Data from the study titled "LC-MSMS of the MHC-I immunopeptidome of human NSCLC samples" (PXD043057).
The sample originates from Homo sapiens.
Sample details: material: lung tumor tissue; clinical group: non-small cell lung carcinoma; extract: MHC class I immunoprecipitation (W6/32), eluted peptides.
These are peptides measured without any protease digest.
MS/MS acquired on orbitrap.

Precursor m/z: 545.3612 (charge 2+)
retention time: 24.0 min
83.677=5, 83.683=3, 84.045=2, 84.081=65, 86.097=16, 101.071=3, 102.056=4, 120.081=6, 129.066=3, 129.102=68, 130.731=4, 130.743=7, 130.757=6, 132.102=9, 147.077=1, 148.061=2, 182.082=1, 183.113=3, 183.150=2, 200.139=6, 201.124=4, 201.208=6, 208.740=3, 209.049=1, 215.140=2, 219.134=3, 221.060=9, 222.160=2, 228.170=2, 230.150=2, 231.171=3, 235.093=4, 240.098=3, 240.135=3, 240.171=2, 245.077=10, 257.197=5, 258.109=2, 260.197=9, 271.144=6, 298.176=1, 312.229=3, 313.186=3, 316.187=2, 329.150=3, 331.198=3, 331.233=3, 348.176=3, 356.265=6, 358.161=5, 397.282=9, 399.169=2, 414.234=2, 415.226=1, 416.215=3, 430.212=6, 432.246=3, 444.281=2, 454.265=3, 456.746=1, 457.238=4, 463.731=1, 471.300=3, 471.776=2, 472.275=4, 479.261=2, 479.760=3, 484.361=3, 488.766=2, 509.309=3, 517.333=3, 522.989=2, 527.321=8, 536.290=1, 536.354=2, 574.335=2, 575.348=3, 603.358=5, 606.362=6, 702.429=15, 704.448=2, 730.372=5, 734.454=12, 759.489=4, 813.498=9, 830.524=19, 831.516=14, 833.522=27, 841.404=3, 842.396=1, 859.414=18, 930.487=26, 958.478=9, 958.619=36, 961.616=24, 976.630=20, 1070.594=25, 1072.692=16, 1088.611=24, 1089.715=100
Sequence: KKVKFQAKL
Certainty: 0.99
Runners-up: none close
Modifications: none
Error: +0.8 ppm
Matched intensity: 45%
Neutral mass: 1088.708 Da
Fragment annotation: y_1 132.102, y_2 260.197, y_3 331.233, y_4²⁺ 230.150, y_5 606.362, y_6 734.454, y_7 833.522, y_8 961.616, b_2 257.197, b_3 356.265, b_4 484.361, b_6 759.489, b_7 830.524, b_8 958.619, b_2-NH3 240.171, b_7-NH3 813.498, b_8-NH3²⁺ 471.300, precursor-H2O²⁺ 536.354, precursor 1089.715, immonium Q-NH3 84.045, immonium K-NH3 84.081, immonium L/I 86.097, immonium Q 101.071, immonium F 120.081